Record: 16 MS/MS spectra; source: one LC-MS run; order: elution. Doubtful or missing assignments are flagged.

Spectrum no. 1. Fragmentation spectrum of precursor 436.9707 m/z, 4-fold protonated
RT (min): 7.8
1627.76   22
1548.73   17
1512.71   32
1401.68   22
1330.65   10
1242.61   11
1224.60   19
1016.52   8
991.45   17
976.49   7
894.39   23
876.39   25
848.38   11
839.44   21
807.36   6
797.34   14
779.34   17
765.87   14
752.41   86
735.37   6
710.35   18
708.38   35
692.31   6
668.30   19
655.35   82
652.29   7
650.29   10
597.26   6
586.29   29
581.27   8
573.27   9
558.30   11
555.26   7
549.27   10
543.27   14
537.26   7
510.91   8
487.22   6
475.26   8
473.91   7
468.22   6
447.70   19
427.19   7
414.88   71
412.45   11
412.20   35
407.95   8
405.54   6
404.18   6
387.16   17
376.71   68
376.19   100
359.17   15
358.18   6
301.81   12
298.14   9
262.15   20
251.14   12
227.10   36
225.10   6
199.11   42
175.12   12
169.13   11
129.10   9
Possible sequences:
#1 VPEAEKDHSPPT[-18.0106]VNSR - 0.90
Molecular formula: C74H117N23O26
Precursor mass error: -0.2 ppm
Explained intensity: 56%
Matched peaks: {"169.13": "a2", "175.12": "y1", "199.11": "internal PE-CO", "225.10": "internal HS", "227.10": "internal PE", "262.15": "y2", "298.14": "internal PEA", "358.18": "y3-H2O", "359.17": "y3-NH3", "376.19": "y3", "376.71": "y7 2+", "412.20": "y15 4+", "412.45": "y15 4+ isotope", "468.22": "internal KDHS", "473.91": "y13 3+", "475.26": "y4", "537.26": "y10-H2O 2+", "549.27": "y15 3+", "558.30": "y5", "655.35": "y6", "710.35": "y13 2+", "752.41": "y7", "765.87": "y14-H2O 2+", "839.44": "y8", "976.49": "y9", "1330.65": "y12-H2O", "1401.68": "y13-H2O", "1548.73": "y14"}

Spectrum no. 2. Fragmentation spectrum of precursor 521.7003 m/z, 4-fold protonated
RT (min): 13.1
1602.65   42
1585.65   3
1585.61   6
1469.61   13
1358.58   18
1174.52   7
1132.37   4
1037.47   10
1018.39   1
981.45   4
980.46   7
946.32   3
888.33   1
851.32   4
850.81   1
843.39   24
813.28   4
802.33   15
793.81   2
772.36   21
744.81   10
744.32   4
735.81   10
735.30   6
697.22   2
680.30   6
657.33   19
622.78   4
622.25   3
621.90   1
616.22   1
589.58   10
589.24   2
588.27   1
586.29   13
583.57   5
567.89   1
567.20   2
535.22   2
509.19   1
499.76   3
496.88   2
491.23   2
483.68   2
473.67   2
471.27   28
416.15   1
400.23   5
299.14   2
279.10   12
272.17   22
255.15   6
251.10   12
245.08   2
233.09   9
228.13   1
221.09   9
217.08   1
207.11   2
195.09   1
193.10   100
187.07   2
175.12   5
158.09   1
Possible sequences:
#1 GYYDEDS[+79.9663]HGHADADAQPR - 0.95
Molecular formula: C83H115N26O36P
Precursor mass error: +0.8 ppm
Explained intensity: 73%
Matched peaks: {"158.09": "y1-NH3", "175.12": "y1", "187.07": "internal AD", "193.10": "a2", "195.09": "internal HG", "217.08": "internal DE-CO", "221.09": "b2", "245.08": "internal DE", "251.10": "internal YD-CO", "255.15": "y2-NH3", "272.17": "y2", "279.10": "internal YD", "400.23": "y3", "471.27": "y4", "586.29": "y5", "621.90": "y16 3+", "657.33": "y6", "744.32": "y14-H3PO4 2+", "772.36": "y7", "843.39": "y8", "850.81": "y15 2+", "946.32": "b17-H2O 2+", "980.46": "y9", "1037.47": "y10", "1174.52": "y11", "1358.58": "y13-H3PO4", "1585.61": "y14", "1602.65": "y15-H3PO4"}

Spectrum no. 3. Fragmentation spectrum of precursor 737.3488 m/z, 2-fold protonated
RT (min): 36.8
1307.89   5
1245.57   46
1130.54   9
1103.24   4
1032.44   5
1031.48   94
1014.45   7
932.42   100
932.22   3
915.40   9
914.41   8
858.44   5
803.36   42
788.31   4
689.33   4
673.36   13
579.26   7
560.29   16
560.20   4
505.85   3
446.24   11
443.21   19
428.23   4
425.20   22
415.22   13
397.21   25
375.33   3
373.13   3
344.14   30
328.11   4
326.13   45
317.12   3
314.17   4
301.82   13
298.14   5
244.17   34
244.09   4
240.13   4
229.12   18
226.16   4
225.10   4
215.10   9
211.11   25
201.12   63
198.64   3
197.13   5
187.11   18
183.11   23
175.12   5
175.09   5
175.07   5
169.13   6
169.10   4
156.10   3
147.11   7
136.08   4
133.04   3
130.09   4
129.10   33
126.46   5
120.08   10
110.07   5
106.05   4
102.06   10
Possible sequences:
#1 EVDVVENENW[+15.9949]PK - 0.75
Matched peaks: {"102.06": "a1", "129.10": "y1-H2O", "130.09": "y1-NH3", "147.11": "y1", "187.11": "internal VD-CO", "201.12": "a2", "211.11": "b2-H2O", "215.10": "internal VD", "226.16": "y2-H2O", "229.12": "b2", "244.09": "internal EN", "244.17": "y2", "314.17": "internal VDV", "317.12": "internal NW[+15.9949]", "326.13": "b3-H2O", "344.14": "b3", "373.13": "internal ENE", "415.22": "a4", "425.20": "b4-H2O", "428.23": "y3-H2O", "443.21": "b4", "446.24": "y3", "560.29": "y4", "689.33": "y5", "803.36": "y6", "914.41": "b8", "932.42": "y7", "1014.45": "y8-NH3", "1031.48": "y8", "1130.54": "y9", "1245.57": "y10"}

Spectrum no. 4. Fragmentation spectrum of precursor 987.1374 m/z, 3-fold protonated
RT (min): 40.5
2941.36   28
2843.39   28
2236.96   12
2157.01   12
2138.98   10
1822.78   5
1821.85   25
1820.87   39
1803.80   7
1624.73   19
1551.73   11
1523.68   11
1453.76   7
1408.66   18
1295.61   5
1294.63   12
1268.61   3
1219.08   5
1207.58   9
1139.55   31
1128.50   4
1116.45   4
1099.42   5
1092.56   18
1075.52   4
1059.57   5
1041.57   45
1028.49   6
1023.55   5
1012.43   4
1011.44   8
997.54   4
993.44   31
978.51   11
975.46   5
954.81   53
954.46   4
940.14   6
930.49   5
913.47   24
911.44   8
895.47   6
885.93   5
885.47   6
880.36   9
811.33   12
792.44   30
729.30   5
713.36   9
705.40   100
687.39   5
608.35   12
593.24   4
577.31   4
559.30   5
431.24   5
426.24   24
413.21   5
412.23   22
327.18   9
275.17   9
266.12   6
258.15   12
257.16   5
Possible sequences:
#1 RTS[+79.9663]VSAESLKPVTDNSDNWSPPVHQK - 0.60
#2 RT[+79.9663]SVSAESLKPVTDNSDNWSPPVHQK - 0.35
The site of the modification is ambiguous.
Matched peaks for the first candidate: {"257.16": "y2-H2O", "266.12": "internal HQ", "275.17": "y2", "327.18": "b3-H3PO4", "412.23": "y3", "426.24": "b4-H3PO4", "431.24": "internal PPVH", "559.30": "internal PPVHQ", "593.24": "b5-H2O", "608.35": "y5", "705.40": "y6", "713.36": "b7-H3PO4", "792.44": "y7", "811.33": "b7", "880.36": "b8-H2O", "913.47": "b9-H3PO4", "978.51": "y8", "993.44": "b9-H2O", "1011.44": "b9", "1041.57": "b10-H3PO4", "1075.52": "y9-NH3", "1092.56": "y9", "1139.55": "b10", "1207.58": "y10", "1294.63": "y11", "1408.66": "y12", "1453.76": "b14-H3PO4", "1523.68": "y13", "1551.73": "b14", "1624.73": "y14", "1803.80": "y16-NH3", "1820.87": "y16", "2157.01": "b20-H3PO4", "2236.96": "b20-H2O"}

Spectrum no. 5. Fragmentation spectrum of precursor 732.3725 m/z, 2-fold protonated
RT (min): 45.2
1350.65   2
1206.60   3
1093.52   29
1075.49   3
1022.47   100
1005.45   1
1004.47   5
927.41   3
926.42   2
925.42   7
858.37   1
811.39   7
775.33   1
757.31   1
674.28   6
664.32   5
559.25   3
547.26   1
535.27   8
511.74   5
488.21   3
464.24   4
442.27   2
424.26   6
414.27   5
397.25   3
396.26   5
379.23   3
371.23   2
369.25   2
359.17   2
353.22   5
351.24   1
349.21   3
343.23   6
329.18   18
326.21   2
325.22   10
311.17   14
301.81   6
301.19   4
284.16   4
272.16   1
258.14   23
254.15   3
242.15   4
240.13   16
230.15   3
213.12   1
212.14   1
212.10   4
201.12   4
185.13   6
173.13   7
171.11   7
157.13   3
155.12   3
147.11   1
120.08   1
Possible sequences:
#1 LGSIAPNFQ[+0.9840]ADTTK - 0.99
Molecular formula: C64H102N16O23
Precursor mass error: +0.0 ppm
Explained intensity: 82%
Matched peaks: {"120.08": "imm F", "147.11": "y1", "157.13": "internal IA-CO", "171.11": "b2", "173.13": "internal SI-CO", "185.13": "internal IA", "201.12": "internal SI", "212.10": "internal PN", "230.15": "a3", "240.13": "b3-H2O", "254.15": "internal SIA-H2O", "258.14": "b3", "272.16": "internal SIA", "329.18": "internal GSIA", "343.23": "a4", "349.21": "y3", "353.22": "b4-H2O", "359.17": "internal PNF", "371.23": "b4", "414.27": "a5", "424.26": "b5-H2O", "442.27": "b5", "464.24": "y4", "488.21": "internal PNFQ[+0.9840]", "511.74": "y9 2+", "535.27": "y5", "547.26": "y10 2+", "559.25": "internal PNFQ[+0.9840]A", "664.32": "y6", "674.28": "internal PNFQ[+0.9840]AD", "811.39": "y7", "925.42": "y8", "1004.47": "y9-H2O", "1005.45": "y9-NH3", "1022.47": "y9", "1075.49": "y10-H2O", "1093.52": "y10", "1206.60": "y11", "1350.65": "y13"}

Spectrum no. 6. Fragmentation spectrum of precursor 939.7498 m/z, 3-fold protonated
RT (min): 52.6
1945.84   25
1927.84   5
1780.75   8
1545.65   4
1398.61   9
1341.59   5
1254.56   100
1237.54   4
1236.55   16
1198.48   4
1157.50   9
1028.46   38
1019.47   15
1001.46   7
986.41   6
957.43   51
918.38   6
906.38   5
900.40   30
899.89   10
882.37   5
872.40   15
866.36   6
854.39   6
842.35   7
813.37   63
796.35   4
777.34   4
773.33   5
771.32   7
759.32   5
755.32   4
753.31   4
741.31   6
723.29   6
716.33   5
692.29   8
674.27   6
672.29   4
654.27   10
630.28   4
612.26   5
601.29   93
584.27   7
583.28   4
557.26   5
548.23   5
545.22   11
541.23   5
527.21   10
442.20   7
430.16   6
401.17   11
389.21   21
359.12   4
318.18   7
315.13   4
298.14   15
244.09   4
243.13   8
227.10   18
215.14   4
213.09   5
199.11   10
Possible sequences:
#1 IEAN[+0.9840]QDTVFPTSDGSPEAGSPDPDAGNK - 0.65
#2 IEANQ[+0.9840]DTVFPTSDGSPEAGSPDPDAGNK - 0.30
The site of the modification is ambiguous.
Matched peaks for the first candidate: {"199.11": "internal PT", "213.09": "internal PD", "215.14": "a2", "227.10": "internal PE", "243.13": "b2", "244.09": "internal N[+0.9840]Q", "298.14": "internal PEA", "315.13": "internal AN[+0.9840]Q", "318.18": "y3", "359.12": "internal N[+0.9840]QD", "389.21": "y4", "401.17": "internal PTSD", "430.16": "internal AN[+0.9840]QD", "545.22": "internal PTSDGS", "557.26": "b5", "583.28": "y6-H2O", "584.27": "y6-NH3", "601.29": "y6", "654.27": "b6-H2O", "716.33": "y7", "755.32": "b7-H2O", "773.33": "b7", "796.35": "y8-NH3", "813.37": "y8", "842.35": "y18-H2O 2+", "854.39": "b8-H2O", "872.40": "b8", "899.89": "y19 2+", "957.43": "y10", "1001.46": "b9-H2O", "1019.47": "b9", "1028.46": "y11", "1157.50": "y12", "1236.55": "y13-H2O", "1237.54": "y13-NH3", "1254.56": "y13", "1341.59": "y14", "1398.61": "y15", "1780.75": "y19-H2O", "1927.84": "y20-H2O", "1945.84": "y20"}

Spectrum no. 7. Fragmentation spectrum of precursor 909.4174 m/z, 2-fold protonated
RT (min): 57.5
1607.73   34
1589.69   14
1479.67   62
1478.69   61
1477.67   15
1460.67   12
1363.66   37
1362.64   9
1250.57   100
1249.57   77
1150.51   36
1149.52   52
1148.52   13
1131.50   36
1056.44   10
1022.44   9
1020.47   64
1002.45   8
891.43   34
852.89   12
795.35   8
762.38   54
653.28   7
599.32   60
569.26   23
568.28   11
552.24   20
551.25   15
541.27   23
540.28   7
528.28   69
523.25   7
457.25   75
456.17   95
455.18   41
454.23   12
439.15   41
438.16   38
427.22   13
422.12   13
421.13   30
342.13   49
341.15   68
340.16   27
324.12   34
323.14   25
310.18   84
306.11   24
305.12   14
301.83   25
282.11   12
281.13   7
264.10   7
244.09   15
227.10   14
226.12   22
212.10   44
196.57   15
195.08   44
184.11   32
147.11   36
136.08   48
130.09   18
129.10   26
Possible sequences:
#1 NPQ[+0.9840]DITQEEYAAFYK - 0.95
Molecular formula: C82H116N18O29
Precursor mass error: +2.6 ppm
Explained intensity: 69%
Matched peaks: {"129.10": "y1-H2O", "130.09": "y1-NH3", "136.08": "imm Y", "147.11": "y1", "184.11": "a2", "195.08": "b2-NH3", "212.10": "b2", "227.10": "internal PQ[+0.9840]", "310.18": "y2", "323.14": "b3-H2O", "324.12": "b3-NH3", "341.15": "b3", "342.13": "internal PQ[+0.9840]D", "438.16": "b4-H2O", "439.15": "b4-NH3", "456.17": "b4", "457.25": "y3", "528.28": "y4", "551.25": "b5-H2O", "552.24": "b5-NH3", "569.26": "b5", "599.32": "y5", "653.28": "b6-NH3", "762.38": "y6", "795.35": "y13-NH3 2+", "891.43": "y7", "1002.45": "y8-H2O", "1020.47": "y8", "1056.44": "b9", "1131.50": "y9-NH3", "1148.52": "y9", "1249.57": "y10", "1250.57": "y10 isotope", "1362.64": "y11", "1460.67": "y12-NH3", "1477.67": "y12", "1589.69": "y13-NH3"}

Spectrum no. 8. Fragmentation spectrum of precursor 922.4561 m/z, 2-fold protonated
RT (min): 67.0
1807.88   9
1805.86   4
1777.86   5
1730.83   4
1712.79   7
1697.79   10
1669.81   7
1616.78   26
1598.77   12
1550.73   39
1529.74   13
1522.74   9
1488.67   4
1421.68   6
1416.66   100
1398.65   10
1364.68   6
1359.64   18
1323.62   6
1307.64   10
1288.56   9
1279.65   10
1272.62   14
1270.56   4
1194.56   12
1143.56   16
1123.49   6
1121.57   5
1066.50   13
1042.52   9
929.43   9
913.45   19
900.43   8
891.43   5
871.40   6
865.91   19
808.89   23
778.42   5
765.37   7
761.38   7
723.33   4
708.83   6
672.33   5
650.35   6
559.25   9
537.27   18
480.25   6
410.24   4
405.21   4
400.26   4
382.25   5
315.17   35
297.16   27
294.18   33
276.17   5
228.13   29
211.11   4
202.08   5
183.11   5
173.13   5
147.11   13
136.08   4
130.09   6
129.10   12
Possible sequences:
#1 INSIGSETLEQIGGEFK + a sodium ion in place of a proton (+21.982 Da) (site open) - 0.90
Matched peaks: {"130.09": "y1-NH3", "147.11": "y1", "202.08": "internal NS", "211.11": "b2-NH3", "228.13": "b2", "276.17": "y2-H2O", "294.18": "y2", "297.16": "b3-H2O", "315.17": "b3", "405.21": "y3-H2O", "410.24": "b4-H2O", "480.25": "y4", "537.27": "y5", "650.35": "y6", "708.83": "y13 2+", "723.33": "b7", "761.38": "y7-NH3", "765.37": "y14 2+", "778.42": "y7", "808.89": "y15 2+", "865.91": "y16 2+", "913.45": "p-H2O 2+", "1066.50": "b10", "1121.57": "y10", "1194.56": "b11", "1272.62": "y11", "1279.65": "a12", "1307.64": "b12", "1359.64": "y12", "1364.68": "b13", "1398.65": "y13-H2O", "1416.66": "y13", "1421.68": "b14", "1522.74": "a15", "1529.74": "y14", "1550.73": "b15", "1598.77": "y15-H2O", "1616.78": "y15", "1669.81": "a16", "1697.79": "b16", "1712.79": "y16-H2O", "1730.83": "y16"}

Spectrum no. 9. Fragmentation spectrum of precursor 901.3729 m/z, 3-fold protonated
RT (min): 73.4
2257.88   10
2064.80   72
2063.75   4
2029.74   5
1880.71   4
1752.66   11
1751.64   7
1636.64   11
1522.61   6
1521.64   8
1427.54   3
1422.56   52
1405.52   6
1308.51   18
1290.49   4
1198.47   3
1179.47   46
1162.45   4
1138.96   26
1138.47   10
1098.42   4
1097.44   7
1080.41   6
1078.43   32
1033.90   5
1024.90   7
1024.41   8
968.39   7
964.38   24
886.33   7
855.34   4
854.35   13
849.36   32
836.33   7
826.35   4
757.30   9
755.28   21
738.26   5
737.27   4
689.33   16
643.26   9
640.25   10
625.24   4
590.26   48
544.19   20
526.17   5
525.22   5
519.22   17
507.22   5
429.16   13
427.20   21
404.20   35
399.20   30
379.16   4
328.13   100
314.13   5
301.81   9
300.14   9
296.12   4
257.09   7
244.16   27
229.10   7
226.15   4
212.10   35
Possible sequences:
#1 C[+39.9949]IAVPNPSEDDVNETNDC[+57.0215]VADC[+57.0215]PK - 0.75
Matched peaks: {"212.10": "internal PN", "226.15": "y2-H2O", "229.10": "a2", "244.16": "y2", "257.09": "b2", "296.12": "internal PSE-H2O", "300.14": "a3", "314.13": "internal PSE", "328.13": "b3", "399.20": "a4", "404.20": "y3", "427.20": "b4", "429.16": "internal PSED", "519.22": "y4", "544.19": "internal PSEDD", "590.26": "y5", "643.26": "internal PSEDDV", "689.33": "y6", "849.36": "y7", "964.38": "y8", "1078.43": "y9", "1162.45": "y10-NH3", "1179.47": "y10", "1308.51": "y11", "1422.56": "y12", "1521.64": "y13", "1636.64": "y14", "1880.71": "y16", "2064.80": "y18", "2257.88": "y20-H2O"}

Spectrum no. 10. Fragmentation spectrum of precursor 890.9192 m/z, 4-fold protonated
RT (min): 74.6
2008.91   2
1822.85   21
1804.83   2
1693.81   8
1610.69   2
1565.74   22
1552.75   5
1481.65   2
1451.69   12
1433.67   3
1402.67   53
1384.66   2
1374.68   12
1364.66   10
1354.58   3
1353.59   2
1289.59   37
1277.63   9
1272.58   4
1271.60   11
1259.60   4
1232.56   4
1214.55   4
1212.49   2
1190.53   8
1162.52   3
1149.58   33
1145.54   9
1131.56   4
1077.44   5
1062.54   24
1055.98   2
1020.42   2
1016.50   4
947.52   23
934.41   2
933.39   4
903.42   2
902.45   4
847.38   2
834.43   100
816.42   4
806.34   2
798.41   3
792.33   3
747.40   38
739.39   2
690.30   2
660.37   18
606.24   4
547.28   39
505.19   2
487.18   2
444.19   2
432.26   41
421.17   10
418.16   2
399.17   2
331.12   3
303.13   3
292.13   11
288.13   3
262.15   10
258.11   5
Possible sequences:
#1 VIAW[+3.9949]QHYNESGIYQEWTSSQSDISSIDGLSR - 0.80
Matched peaks: {"258.11": "internal QE", "262.15": "y2", "288.13": "internal WT", "292.13": "internal YQ", "303.13": "internal SSQ", "331.12": "internal NES", "418.16": "internal SQSD", "421.17": "internal YQE", "432.26": "y4", "547.28": "y5", "660.37": "y6", "739.39": "b6", "747.40": "y7", "816.42": "y8-H2O", "834.43": "y8", "902.45": "b7", "903.42": "b15-NH3 2+", "947.52": "y9", "1016.50": "b8", "1062.54": "y10", "1131.56": "y11-H2O", "1145.54": "b9", "1149.58": "y11", "1214.55": "b10-H2O", "1232.56": "b10", "1272.58": "b11-NH3", "1277.63": "y12", "1289.59": "b11", "1364.66": "y13", "1374.68": "a12", "1384.66": "b12-H2O", "1402.67": "b12", "1433.67": "y14-H2O", "1451.69": "y14", "1552.75": "y15", "1565.74": "b13", "1693.81": "b14", "1804.83": "b15-H2O", "1822.85": "b15", "2008.91": "b16"}

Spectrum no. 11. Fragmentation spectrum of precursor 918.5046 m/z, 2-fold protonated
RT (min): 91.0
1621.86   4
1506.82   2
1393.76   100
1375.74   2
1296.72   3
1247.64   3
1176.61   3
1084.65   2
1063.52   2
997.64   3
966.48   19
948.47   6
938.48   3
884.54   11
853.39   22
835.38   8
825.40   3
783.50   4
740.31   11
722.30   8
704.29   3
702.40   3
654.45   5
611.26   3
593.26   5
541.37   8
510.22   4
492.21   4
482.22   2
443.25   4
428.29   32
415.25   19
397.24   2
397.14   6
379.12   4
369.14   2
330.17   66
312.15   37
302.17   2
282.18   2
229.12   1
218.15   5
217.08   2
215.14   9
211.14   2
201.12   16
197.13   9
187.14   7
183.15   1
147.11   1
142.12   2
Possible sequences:
#1 LTDIPD[-18.0106]DSLTELLPIAK - 0.45
#2 LTDIPDD[-18.0106]SLTELLPIAK - 0.45
The site of the modification is ambiguous.
Matched peaks for the first candidate: {"147.11": "y1", "183.15": "internal IP-CO", "187.14": "a2", "197.13": "b2-H2O", "201.12": "y2-NH3", "211.14": "internal IP", "215.14": "b2", "217.08": "internal TD", "218.15": "y2", "229.12": "internal DI", "282.18": "internal PIA", "302.17": "a3", "312.15": "b3-H2O", "330.17": "b3", "397.14": "internal PD[-18.0106]DS", "415.25": "a4", "428.29": "y4", "443.25": "b4", "510.22": "internal PD[-18.0106]DSL", "541.37": "y5", "611.26": "internal PD[-18.0106]DSLT", "654.45": "y6", "783.50": "y7", "884.54": "y8", "997.64": "y9", "1084.65": "y10", "1296.72": "y12", "1375.74": "y13-H2O", "1393.76": "y13", "1506.82": "y14", "1621.86": "y15"}

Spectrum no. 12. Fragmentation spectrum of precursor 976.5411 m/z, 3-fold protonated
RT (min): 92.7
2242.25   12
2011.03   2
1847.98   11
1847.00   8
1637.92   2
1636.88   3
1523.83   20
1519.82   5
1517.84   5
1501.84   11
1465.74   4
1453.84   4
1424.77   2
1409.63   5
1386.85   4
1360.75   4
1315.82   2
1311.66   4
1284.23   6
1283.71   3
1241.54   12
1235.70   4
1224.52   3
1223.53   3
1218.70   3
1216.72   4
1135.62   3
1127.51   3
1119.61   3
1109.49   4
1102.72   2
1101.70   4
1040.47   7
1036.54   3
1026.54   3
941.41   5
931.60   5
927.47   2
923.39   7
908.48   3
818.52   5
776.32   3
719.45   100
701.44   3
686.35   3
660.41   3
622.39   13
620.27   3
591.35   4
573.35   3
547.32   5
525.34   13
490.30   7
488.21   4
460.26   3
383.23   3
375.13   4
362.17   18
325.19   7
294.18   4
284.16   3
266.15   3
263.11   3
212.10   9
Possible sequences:
#1 VVM[+31.9898]PNIYASNGLIHAVDGILVPPPPALK - 0.40
Matched peaks: {"212.10": "internal PN", "263.11": "internal VM[+31.9898]", "266.15": "internal PPA", "294.18": "internal VPP", "325.19": "internal PNI", "362.17": "b3", "375.13": "internal M[+31.9898]PN", "525.34": "y5", "622.39": "y6", "686.35": "b6", "719.45": "y7", "818.52": "y8", "931.60": "y9", "1101.70": "y11", "1216.72": "y12", "1283.71": "y25 2+", "1315.82": "y13", "1386.85": "y14", "2242.25": "y22"}

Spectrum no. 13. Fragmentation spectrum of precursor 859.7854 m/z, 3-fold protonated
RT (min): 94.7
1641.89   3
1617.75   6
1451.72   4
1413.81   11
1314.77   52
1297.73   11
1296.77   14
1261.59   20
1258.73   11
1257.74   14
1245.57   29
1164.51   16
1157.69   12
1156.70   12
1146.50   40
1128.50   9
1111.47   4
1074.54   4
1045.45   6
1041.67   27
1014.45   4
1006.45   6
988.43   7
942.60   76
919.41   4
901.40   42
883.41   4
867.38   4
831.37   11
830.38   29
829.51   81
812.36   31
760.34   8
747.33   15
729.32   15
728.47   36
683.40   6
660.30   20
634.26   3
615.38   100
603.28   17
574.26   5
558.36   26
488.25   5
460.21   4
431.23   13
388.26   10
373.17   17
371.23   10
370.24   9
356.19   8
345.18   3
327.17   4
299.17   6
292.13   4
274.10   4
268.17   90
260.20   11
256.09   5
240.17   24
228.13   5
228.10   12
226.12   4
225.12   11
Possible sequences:
#1 [+26.0157]-IQYGDGSTASGTVGTDVITLGGLQIK - 0.90
Precursor mass error: +0.4 ppm
Explained intensity: 79%
Matched peaks: {"228.13": "internal LGG", "240.17": "a2", "256.09": "internal GTD-H2O", "260.20": "y2", "268.17": "b2", "274.10": "internal GTD", "292.13": "internal QY", "299.17": "internal GLQ", "345.18": "internal SGTV", "356.19": "internal GGLQ", "370.24": "y3-H2O", "371.23": "y3-NH3", "373.17": "internal VGTD", "388.26": "y3", "431.23": "b3", "488.25": "b4", "558.36": "y5", "603.28": "b5", "615.38": "y6", "660.30": "b6", "728.47": "y7", "729.32": "b7-H2O", "747.33": "b7", "829.51": "y8", "901.40": "b9-H2O", "919.41": "b9", "942.60": "y9", "988.43": "b10-H2O", "1006.45": "b10", "1041.67": "y10", "1045.45": "b11-H2O", "1146.50": "b12-H2O", "1156.70": "y11", "1164.51": "b12", "1245.57": "b13-H2O", "1257.74": "y12", "1297.73": "y13-NH3", "1314.77": "y13", "1617.75": "b17-H2O"}

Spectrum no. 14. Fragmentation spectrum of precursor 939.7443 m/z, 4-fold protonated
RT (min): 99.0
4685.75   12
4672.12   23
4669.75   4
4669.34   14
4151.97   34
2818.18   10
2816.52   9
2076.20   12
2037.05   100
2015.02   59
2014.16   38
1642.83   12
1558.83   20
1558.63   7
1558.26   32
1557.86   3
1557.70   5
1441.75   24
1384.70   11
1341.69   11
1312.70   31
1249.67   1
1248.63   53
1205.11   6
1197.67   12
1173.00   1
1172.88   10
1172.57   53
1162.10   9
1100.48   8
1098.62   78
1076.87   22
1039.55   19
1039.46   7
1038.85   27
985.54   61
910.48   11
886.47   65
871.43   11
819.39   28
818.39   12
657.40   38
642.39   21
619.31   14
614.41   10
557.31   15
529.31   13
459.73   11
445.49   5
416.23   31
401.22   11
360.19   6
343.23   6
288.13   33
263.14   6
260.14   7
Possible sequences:
#1 IKTWLPYSSALSSGEVPVYTLEDVLVNDIKGPSR and a sodium ion in place of a proton (+21.982 Da), position not fixed by the fragments - 0.40
Matched peaks: {"260.14": "internal TW-CO", "263.14": "internal VY", "288.13": "internal TW", "343.23": "b3", "401.22": "internal TWL", "416.23": "y4", "529.31": "b4", "642.39": "b5", "657.40": "y6", "871.43": "b16 2+", "886.47": "y8", "985.54": "y9", "1038.85": "y29 3+", "1098.62": "y10", "1197.67": "y11", "1205.11": "y22 2+", "1248.63": "y23 2+", "1312.70": "y12", "1441.75": "y13", "1642.83": "b15"}

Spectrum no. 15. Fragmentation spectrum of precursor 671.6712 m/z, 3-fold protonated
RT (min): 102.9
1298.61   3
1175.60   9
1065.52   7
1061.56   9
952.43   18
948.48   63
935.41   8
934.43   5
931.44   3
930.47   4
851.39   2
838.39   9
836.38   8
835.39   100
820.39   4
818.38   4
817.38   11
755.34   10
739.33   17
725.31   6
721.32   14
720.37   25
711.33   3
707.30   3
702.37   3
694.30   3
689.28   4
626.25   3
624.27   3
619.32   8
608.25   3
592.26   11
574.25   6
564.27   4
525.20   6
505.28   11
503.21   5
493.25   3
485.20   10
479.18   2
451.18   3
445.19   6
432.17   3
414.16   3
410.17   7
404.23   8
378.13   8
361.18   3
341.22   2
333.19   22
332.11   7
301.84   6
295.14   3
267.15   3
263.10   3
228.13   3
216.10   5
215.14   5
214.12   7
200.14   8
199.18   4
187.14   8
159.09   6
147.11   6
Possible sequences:
#1 LTN[+0.9840]DFFVNLLDTNTAWK - 0.95
Molecular formula: C93H137N21O29
Precursor mass error: +1.3 ppm
Explained intensity: 85%
Matched peaks: {"147.11": "y1", "159.09": "imm W", "187.14": "a2", "200.14": "internal NL-CO", "214.12": "internal VN", "215.14": "b2", "216.10": "internal TN", "228.13": "internal NL", "263.10": "internal DF", "267.15": "internal FF-CO", "295.14": "internal FF", "332.11": "internal TN[+0.9840]D", "333.19": "y2", "341.22": "internal NLL", "361.18": "internal FVN", "378.13": "internal N[+0.9840]DF", "404.23": "y3", "410.17": "internal DFF", "445.19": "b4", "505.28": "y4", "525.20": "internal N[+0.9840]DFF", "564.27": "a5", "574.25": "b5-H2O", "592.26": "b5", "619.32": "y5", "702.37": "y6-H2O", "711.33": "a6", "720.37": "y6", "721.32": "b6-H2O", "739.33": "b6", "817.38": "y7-H2O", "818.38": "y7-NH3", "820.39": "b7-H2O", "835.39": "y7", "838.39": "b7", "930.47": "y8-H2O", "931.44": "y8-NH3", "934.43": "b8-H2O", "935.41": "b8-NH3", "948.48": "y8", "952.43": "b8", "1061.56": "y9", "1065.52": "b9", "1175.60": "y10"}

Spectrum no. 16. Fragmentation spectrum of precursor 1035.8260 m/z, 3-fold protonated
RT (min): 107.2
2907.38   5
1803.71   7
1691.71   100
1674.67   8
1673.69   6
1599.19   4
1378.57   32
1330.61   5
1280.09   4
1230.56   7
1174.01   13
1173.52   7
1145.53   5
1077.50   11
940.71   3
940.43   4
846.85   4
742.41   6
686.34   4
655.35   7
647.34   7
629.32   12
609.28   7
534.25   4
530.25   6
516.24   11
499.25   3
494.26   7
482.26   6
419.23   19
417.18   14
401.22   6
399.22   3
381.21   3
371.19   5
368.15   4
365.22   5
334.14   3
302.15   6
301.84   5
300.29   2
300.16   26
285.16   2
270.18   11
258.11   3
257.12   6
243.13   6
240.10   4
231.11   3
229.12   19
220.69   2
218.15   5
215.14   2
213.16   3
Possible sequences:
#1 LDAFTVIGVLEQQPTDGEDHW[+31.9898]LDEFAK - 0.40
Matched peaks: {"213.16": "internal VI", "218.15": "y2", "229.12": "b2", "240.10": "internal EQ-H2O", "243.13": "internal LE", "257.12": "internal QQ", "258.11": "internal EQ", "270.18": "internal VIG", "300.16": "b3", "334.14": "internal DAF", "365.22": "y3", "371.19": "internal LEQ", "399.22": "internal GVLE", "419.23": "internal AFTV", "494.26": "y4", "499.25": "internal LEQQ", "530.25": "b5-H2O", "609.28": "y5", "629.32": "b6-H2O", "647.34": "b6", "742.41": "b7-H2O", "940.43": "y7", "1077.50": "y8", "1173.52": "y20 2+", "1378.57": "y11", "1673.69": "y14-H2O", "1674.67": "y14-NH3", "1691.71": "y14"}

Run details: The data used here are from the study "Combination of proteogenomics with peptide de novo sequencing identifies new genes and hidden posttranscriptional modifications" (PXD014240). The sample is from Sordaria macrospora. The sample: strain: R19027 (wild type); genotype: wild type; genome: PRJNA391581; material: mycelium; time: 7 days; medium: BMM liquid medium; method: trypsin digestion, pH 8. Proteolysis: trypsin.